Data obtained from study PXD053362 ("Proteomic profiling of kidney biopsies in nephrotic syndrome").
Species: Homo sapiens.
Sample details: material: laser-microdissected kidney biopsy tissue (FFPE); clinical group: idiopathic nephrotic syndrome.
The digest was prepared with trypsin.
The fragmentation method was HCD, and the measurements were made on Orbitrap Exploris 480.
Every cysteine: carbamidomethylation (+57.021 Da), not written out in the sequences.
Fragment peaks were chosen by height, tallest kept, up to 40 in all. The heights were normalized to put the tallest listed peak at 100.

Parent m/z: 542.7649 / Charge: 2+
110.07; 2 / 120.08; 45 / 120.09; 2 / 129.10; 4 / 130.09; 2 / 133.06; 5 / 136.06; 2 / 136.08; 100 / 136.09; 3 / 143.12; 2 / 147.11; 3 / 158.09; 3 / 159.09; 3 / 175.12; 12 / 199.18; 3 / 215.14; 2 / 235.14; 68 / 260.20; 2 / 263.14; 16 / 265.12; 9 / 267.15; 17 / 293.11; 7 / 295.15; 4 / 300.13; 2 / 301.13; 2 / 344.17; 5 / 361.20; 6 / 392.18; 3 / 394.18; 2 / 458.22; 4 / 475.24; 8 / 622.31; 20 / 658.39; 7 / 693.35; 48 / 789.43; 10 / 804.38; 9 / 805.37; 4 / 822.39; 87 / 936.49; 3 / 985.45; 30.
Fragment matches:
- Imm-F, 120.08
- Imm-Y, 136.08
- y1-17, 158.09
- Imm-W, 159.09
- y1, 175.12
- a2, 235.14
- b2, 263.14
- int(YE-28), 265.12
- int(YE), 293.11
- int(NW), 301.13
- y2-17, 344.17
- y2, 361.20
- b3, 392.18
- y3-17, 458.22
- y3, 475.24
- y4, 622.31
- y5, 693.35
- y6-18, 804.38
- y6-17, 805.37
- y6, 822.39
- y7, 985.45
Rank 1: VYEAFNWR (prob. 0.99)
PTMs: none
Formula: C52H69N13O13
Monoisotopic mass: 1083.5138 Da
Cleavages seen: 7 of 7
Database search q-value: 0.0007
Observed mass: 1083.515 Da
Termini: one end was not made by the enzyme
Order not fixed by the main ion series: none